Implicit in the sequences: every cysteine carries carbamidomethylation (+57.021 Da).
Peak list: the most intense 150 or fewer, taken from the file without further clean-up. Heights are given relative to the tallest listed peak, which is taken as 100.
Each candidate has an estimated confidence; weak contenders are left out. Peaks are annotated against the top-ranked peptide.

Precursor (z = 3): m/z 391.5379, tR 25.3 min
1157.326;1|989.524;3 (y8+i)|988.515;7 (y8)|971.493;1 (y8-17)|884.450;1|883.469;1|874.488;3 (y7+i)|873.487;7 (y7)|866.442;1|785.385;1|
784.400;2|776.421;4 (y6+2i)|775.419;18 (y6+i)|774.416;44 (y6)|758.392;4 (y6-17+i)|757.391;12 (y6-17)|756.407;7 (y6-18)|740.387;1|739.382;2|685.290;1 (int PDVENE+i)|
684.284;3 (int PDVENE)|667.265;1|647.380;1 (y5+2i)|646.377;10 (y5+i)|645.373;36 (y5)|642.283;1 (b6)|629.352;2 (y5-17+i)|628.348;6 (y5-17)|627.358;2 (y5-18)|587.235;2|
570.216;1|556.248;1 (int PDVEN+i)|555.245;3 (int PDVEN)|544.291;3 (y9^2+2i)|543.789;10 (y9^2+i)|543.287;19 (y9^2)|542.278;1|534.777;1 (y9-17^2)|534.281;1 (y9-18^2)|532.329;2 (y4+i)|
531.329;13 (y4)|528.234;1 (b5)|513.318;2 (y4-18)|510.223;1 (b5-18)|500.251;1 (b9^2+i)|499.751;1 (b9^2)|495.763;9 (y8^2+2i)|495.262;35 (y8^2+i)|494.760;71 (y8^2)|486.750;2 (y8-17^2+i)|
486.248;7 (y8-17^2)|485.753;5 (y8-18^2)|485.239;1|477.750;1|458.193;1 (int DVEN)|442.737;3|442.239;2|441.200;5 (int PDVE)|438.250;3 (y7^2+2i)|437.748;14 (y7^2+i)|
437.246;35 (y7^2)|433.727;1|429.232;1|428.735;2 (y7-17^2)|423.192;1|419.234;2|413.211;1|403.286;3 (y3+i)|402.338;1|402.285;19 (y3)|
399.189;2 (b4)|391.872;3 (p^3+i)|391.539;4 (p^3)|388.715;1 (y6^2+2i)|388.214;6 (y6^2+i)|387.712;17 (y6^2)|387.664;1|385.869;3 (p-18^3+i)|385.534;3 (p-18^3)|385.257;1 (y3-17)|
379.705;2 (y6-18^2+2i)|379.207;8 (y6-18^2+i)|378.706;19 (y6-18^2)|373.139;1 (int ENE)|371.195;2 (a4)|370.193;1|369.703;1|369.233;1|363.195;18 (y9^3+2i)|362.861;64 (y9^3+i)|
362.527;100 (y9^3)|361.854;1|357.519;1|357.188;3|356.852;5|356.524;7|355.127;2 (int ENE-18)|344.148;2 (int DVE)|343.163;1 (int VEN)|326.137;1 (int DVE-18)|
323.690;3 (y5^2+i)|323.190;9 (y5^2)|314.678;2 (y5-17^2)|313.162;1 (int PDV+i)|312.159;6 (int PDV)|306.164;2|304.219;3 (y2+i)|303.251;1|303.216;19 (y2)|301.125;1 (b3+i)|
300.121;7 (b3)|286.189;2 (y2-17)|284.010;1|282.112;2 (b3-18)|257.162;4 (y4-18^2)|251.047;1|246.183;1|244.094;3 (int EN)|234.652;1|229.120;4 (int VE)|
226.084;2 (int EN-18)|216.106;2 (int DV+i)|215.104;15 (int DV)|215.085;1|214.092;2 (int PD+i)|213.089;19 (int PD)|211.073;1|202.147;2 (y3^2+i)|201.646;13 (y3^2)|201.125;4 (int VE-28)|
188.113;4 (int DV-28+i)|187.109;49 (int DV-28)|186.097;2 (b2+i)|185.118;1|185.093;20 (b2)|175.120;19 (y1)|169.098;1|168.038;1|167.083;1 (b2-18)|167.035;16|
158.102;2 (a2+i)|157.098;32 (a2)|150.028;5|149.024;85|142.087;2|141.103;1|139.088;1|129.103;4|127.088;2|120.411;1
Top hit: SPDVENEVKR (99%)
Mods: none
Share of listed intensity explained: 85%
Protein match: Transcription initiation factor TFIID subunit 7-like (TAF7L, Q5H9L4)
Residues: 258-267
Taxon: Homo sapiens
Observed mass: 1171.592 Da
Order not fixed by the main ion series: none

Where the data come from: Sample organism: Homo sapiens. Frag. method: HCD.